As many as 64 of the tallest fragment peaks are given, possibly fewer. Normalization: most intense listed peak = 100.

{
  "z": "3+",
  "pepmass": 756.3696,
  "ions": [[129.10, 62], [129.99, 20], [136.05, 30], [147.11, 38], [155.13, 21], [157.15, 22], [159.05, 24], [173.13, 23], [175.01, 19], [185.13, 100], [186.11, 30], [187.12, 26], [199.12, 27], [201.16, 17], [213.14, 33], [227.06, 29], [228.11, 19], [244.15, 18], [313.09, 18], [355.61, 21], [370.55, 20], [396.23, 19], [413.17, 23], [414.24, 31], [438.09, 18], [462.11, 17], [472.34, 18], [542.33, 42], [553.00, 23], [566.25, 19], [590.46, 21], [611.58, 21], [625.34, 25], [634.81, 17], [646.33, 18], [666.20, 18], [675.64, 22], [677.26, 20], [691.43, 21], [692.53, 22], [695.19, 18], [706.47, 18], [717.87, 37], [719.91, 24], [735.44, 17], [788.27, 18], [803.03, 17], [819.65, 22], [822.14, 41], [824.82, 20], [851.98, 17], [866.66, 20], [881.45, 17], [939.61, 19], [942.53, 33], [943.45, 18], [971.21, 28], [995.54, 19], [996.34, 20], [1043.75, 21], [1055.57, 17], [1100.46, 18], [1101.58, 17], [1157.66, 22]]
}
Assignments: y(1) +K 147.11, y(13)^2 822.14, b(2)^2 +RI 136.05, b(9)^2 472.34, y(3)-H2O 438.09, y(5)-H2O 691.43, a(1) or y(1)-H2O 129.10
Peptide call: RILAGLGFDPEM(ox)QNRPT(ph)QK (confidence 45%); else other (confidence 55%)
Neutral mass: 2266.087 Da

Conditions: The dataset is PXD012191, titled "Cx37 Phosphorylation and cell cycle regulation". Taxon: Mus musculus. The study maps phosphorylation sites on connexin 37 that regulate growth arrest, proliferation or death. Rat insulinoma cells inducibly expressing mouse Cx37 were induced with doxycycline for 24 h, left untreated or treated with a PKC activator (phorbol ester) or a PKC inhibitor (bisindolylmaleimide), and Cx37 was immunoprecipitated for phosphosite mapping. Recorded for this sample: strain: iRin37-WT (rat insulinoma cell line); material: cells, immunoprecipitated Cx37 gel band; genotype: doxycycline-inducible wild type Cx37; time: 24 h doxycycline induction; extract: Cx37 immunoprecipitation, in-gel trypsin digest. Measured on Orbitrap Fusion Lumos. Fragment tolerance: 0.5 m/z.